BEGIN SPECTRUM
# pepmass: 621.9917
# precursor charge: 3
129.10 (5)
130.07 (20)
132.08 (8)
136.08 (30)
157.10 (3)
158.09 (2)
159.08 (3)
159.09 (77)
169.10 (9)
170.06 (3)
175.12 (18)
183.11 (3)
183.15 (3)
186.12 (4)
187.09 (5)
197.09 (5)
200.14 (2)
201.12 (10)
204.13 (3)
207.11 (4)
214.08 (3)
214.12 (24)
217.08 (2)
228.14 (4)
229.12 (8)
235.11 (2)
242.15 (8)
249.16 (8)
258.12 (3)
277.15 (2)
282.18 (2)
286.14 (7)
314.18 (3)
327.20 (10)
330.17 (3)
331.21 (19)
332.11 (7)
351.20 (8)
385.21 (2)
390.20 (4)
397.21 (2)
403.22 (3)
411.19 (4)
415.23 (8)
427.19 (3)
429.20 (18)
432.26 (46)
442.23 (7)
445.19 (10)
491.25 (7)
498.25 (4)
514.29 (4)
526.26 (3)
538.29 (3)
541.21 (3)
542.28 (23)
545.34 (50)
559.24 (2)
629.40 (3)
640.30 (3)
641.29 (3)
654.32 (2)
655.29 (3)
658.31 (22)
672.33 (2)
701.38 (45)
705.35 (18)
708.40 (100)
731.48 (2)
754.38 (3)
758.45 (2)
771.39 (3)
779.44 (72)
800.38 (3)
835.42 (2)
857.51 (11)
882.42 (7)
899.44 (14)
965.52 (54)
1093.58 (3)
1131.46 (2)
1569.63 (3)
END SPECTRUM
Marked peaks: 129.10 (internal GV-CO) | 136.08 (Imm-Y) | 157.10 (internal GV) | 158.09 (y1-NH3) | 159.08 (internal TG) | 159.09 (Imm-W) | 175.12 (y1) | 186.12 (a2) | 197.09 (b2-NH3) | 200.14 (internal NL-CO) | 201.12 (internal LD-CO) | 207.11 (internal AY-CO) | 214.12 (b2) | 217.08 (internal DT) | 228.14 (internal NL) | 229.12 (internal LD) | 235.11 (internal AY) | 242.15 (internal LQ) | 249.16 (internal YL-CO) | 258.12 (internal WA) | 277.15 (internal YL) | 314.18 (y3-NH3) | 327.20 (b3) | 331.21 (y3) | 332.11 (internal DTD) | 415.23 (y4-NH3) | 432.26 (y4) | 442.23 (b4) | 445.19 (internal LDTD) | 526.26 (b5-NH3) | 545.34 (y5) | 640.30 (b6-H2O) | 658.31 (b6) | 708.40 (y6) | 771.39 (b7) | 779.44 (y7) | 882.42 (b8-NH3) | 899.44 (b8) | 965.52 (y8) | 1093.58 (y9)
Matches:
#1 VNLDTDLQWAYLTGVR | almost certain, 99%
Modified residues: none
Elemental formula: C84H130N22O26
Calculated monoisotopic mass: 1862.9527 Da
Precursor mass error: +0.3 ppm
Observed mass: 1862.953 Da

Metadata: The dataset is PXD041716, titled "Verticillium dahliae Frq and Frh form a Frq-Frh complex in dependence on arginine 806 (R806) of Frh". Sampled organism(s): Verticillium dahliae JR2. Recorded for this sample: strain: JR2; material: mycelium; medium: simulated xylem medium; time: 2 days; extract: GFP pull-down eluate. Protein digestion was performed with trypsin. The mass spectrometer used for acquisition was Q Exactive HF. Fragments with a clear isotope pattern were recalculated as singly charged ions.